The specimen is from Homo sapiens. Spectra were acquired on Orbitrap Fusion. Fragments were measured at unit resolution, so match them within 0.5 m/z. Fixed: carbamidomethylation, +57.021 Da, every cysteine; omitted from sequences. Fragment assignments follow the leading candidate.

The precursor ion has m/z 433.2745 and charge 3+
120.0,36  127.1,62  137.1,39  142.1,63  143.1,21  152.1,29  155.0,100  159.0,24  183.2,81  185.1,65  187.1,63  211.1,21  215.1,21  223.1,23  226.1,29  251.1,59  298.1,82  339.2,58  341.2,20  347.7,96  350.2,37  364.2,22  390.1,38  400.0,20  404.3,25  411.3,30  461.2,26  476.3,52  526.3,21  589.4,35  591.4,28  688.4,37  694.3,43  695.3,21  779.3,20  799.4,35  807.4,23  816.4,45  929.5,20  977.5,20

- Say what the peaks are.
  137.1 is y1-H2O+; 155.0 is y1+; 187.1 is a2+; 215.1 is b2+; 226.1 is y2+; 339.2 is y3+; 341.2 is a4+; 476.3 is y4+; 589.4 is y5+; 688.4 is y6+; 816.4 is y7+; 929.5 is y8+

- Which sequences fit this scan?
  LTGPIQVIHLAK[Label:13C(6)15N(2)] [0.99]

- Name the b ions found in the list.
  b2.

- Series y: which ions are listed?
  y1, y2, y3, y4, y5, y6, y7 and y8.

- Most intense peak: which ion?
  Peak m/z 155.0 -> y1+: the last residue (K), charge 1+.

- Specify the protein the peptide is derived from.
  FYN-binding protein 1 (FYB1, O15117), residues 506 to 517.